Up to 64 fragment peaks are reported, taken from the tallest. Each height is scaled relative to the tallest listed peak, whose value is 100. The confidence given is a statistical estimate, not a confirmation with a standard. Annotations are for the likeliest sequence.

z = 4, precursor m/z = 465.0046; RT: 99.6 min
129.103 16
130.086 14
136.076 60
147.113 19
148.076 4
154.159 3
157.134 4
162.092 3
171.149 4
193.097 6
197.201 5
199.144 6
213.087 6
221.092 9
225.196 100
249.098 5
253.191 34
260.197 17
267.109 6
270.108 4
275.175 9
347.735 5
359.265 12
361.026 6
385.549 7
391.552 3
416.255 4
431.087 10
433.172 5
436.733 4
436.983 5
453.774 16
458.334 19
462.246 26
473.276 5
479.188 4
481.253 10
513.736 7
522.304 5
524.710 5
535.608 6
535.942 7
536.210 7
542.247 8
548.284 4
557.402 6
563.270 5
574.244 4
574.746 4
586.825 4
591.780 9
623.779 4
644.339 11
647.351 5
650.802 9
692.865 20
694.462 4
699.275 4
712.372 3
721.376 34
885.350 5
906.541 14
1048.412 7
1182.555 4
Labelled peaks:
ion	m/z
y1	147.113
y2	260.197
y3	359.265
y4	458.334
y5	557.402
y6	694.462
y6++	347.735
y8	906.541
y8++	453.774
y9++	522.304
y10++	586.825
y10+++	391.552
y11++	644.339
y12++	692.865
y12+++	462.246
y13++	721.376
y13+++	481.253
y14+++	535.608
b2	253.191
b3	416.255
b4	473.276
b11++	650.802
y1-H2O	129.103
y1-NH3	130.086
y13-H2O++	712.372
a2	225.196
int(VV-CO)	171.149
int(YG-CO)	193.097
int(VV)	199.144
int(PD)	213.087
int(YG)	221.092
int(EH-H2O)	249.098
int(EH)	267.109
int(GPD)	270.108
int(YGPD)	433.172
int(PDEH)	479.188
int(PDHVV)	548.284
int(PDHVVV)	647.351
immonium Y	136.076
y14+++ 13C	535.942
Putative peptide: [Delta:H(2)C(2)]-LLYGPDEHPDHVVVIK [80%]

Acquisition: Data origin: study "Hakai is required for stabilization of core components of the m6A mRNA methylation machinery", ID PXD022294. In terms of species, the sample is from Drosophila melanogaster. The sample: strain: S2R+; material: cells; silac mix: Hakai knockdown (heavy) vs lacZ control knockdown (light), forward. Cleavage enzyme: trypsin. These are HCD spectra acquired on Q Exactive Plus.